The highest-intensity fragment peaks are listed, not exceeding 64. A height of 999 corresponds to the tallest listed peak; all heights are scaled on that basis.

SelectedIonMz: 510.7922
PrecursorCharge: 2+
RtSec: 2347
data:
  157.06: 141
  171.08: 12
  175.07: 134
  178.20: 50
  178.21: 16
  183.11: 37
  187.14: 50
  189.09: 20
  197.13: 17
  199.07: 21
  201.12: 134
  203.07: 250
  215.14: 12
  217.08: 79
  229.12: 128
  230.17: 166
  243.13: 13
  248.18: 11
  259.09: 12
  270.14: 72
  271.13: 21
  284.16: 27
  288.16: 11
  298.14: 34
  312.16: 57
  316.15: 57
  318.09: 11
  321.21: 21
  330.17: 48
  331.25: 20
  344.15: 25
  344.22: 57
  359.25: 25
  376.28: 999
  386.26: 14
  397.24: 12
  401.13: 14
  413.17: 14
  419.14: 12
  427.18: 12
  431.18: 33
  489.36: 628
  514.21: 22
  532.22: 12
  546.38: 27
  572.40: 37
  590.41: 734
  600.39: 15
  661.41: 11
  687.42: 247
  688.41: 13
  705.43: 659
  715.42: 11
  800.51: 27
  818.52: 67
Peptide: SDLDTLK(tmt) (confidence 0.98)
Mods: a TMT 6/10/11-plex tag on K7
Error: -0.3 ppm
Backbone bonds with an ion: 5 of 6
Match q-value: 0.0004
Measured neutral mass: 1019.570 Da
Stretches of unproven order: S1-D2
Assignments:
  376.28 y_1
  489.36 y_2
  590.41 y_3
  705.43 y_4
  818.52 y_5
  203.07 b_2
  316.15 b_3
  431.18 b_4
  532.22 b_5
  359.25 y_1-NH3
  572.40 y_3-H2O
  687.42 y_4-H2O
  688.41 y_4-NH3
  344.22 y_4-H2O²⁺
  800.51 y_5-H2O
  298.14 b_3-H2O
  413.17 b_4-H2O
  514.21 b_5-H2O
  175.07 a_2
  288.16 a_3
  187.14 TL-CO internal
  189.09 DT-CO internal
  197.13 TL-H2O internal
  199.07 DT-H2O internal
  201.12 DL-CO internal
  215.14 TL internal
  217.08 DT internal
  229.12 DL internal
  312.16 LDT-H2O internal
  330.17 LDT internal
  344.15 DLD internal
  230.17 cleaved tag

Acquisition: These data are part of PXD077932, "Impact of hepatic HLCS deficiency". Organism(s): Mus musculus. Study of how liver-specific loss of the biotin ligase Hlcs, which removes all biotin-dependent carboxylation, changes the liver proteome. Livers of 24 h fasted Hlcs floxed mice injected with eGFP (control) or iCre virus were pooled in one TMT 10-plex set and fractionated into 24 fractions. The sample: run type: fraction series; material: liver; genotype: Hlcs floxed; time: 24 h fasted; tmt mix: eGFP-injected control and iCre-injected Hlcs liver knockout; fraction: 7. The protease used was trypsin. Acquisition details: instrument Orbitrap Fusion Lumos, fragmentation HCD.